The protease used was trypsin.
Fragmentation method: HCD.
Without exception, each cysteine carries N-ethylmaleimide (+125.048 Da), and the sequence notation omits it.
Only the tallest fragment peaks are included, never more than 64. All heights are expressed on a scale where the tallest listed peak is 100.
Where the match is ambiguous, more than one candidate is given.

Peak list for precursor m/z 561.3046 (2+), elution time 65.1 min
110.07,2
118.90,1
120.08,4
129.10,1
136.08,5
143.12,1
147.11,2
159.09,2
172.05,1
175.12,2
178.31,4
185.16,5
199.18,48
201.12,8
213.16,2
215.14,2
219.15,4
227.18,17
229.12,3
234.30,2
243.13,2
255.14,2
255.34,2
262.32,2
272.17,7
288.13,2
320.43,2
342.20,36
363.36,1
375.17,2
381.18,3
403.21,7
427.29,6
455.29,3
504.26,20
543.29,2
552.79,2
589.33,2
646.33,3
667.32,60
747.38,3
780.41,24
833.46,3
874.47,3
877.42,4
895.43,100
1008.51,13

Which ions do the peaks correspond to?
- 175.12: y1
- 272.17: y2
- 403.21: y3
- 504.26: y4
- 667.32: y5
- 780.41: y6
- 895.43: y7
- 1008.51: y8
- 227.18: b2
- 342.20: b3
- 455.29: b4
- 255.14: y2-NH3
- 877.42: y7-H2O
- 199.18: a2
- 427.29: a4
- 552.79: precursor-NH3^2+
- 201.12: internal LD-CO
- 229.12: internal LD
- 136.08: immonium Y

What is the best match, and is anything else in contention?
LLDIYTMPR
Match probability: 99%

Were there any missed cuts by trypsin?
Missed sites: 0.